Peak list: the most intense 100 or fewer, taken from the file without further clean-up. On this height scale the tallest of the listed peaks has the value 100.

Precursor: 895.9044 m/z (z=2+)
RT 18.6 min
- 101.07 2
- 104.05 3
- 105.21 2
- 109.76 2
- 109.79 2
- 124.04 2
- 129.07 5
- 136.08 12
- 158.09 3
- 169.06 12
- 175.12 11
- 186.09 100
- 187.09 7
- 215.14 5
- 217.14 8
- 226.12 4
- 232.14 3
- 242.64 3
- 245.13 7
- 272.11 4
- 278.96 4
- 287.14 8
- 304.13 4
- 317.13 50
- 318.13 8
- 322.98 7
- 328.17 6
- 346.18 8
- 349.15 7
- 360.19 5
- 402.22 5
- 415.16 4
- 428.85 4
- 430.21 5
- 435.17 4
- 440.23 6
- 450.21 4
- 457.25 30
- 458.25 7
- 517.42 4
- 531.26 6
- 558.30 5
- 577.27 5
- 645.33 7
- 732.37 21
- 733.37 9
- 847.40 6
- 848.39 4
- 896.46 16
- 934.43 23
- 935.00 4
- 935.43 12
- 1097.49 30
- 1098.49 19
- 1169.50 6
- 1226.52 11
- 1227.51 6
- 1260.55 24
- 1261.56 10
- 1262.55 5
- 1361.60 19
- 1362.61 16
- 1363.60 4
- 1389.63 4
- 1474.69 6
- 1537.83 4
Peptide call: GQMLTYYSDSSTPQGR
Match probability: 99%
PTMs: none; Elemental formula: C75H115N21O28S; Theoretical neutral mass: 1789.7941 Da; Precursor mass error: +0.1 ppm; Share of listed intensity explained: 79%; Backbone bonds with an ion: 14 of 15; Order not fixed by the main ion series: G1-Q2
Peak identities: 101.07 Imm-Q | 104.05 Imm-M | 136.08 Imm-Y | 158.09 a2 | 169.06 b2-17 | 175.12 y1 | 186.09 b2 | 187.09 b2+i | 215.14 internal LT | 217.14 internal ML-28 | 226.12 internal PQ | 232.14 y2 | 245.13 internal ML | 317.13 b3 | 318.13 b3+i | 328.17 internal MLT-18 | 346.18 internal MLT | 360.19 y3 | 402.22 a4 | 430.21 b4 | 440.23 y4-17 | 457.25 y4 | 458.25 y4+i | 531.26 b5 | 558.30 y5 | 645.33 y6 | 732.37 y7 | 733.37 y7+i | 847.40 y8 | 934.43 y9 | 935.43 y9+i | 1097.49 y10 | 1098.49 y10+i | 1260.55 y11 | 1261.56 y11+i | 1361.60 y12 | 1362.61 y12+i | 1363.60 y12+2i | 1474.69 y13

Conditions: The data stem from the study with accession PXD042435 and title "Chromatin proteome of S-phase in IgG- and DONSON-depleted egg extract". The sample was obtained from Xenopus laevis. Sample details: material: egg extract replicating chromatin; fraction: band 09. Protease used: trypsin. Measured on Orbitrap Fusion Lumos.